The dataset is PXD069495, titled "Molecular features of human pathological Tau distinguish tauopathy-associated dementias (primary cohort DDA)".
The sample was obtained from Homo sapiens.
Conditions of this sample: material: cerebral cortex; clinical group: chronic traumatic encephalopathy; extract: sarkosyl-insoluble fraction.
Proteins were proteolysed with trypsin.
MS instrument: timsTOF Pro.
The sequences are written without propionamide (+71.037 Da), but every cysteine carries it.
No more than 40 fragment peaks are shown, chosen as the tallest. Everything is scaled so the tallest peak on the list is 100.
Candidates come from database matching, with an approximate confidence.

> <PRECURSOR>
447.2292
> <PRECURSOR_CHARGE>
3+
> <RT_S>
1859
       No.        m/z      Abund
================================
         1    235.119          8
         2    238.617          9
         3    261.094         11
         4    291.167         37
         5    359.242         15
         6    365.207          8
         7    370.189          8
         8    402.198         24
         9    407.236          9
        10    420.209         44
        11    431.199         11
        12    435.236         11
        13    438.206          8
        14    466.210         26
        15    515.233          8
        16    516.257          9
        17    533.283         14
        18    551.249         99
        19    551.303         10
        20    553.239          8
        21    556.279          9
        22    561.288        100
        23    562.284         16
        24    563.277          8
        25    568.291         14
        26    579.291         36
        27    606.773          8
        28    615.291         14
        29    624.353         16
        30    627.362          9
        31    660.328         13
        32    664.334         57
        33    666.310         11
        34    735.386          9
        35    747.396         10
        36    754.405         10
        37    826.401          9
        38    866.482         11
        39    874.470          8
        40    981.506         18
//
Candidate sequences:
- GSPHSLPLMESGK - confident
Mods: none
Calculated mass: 1338.6602 Da
Precursor mass error: +4.2 ppm
Matched intensity: 47%
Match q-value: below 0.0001
Annotated peaks: 291.167 -> y3; 420.209 -> y4; 551.249 -> y5; 664.334 -> y6; 874.470 -> y8; 466.210 -> b5; 579.291 -> b6; 402.198 -> y4-H2O; 516.257 -> b10-H2O^2; 235.119 -> internal-PH; 435.236 -> internal-PHSL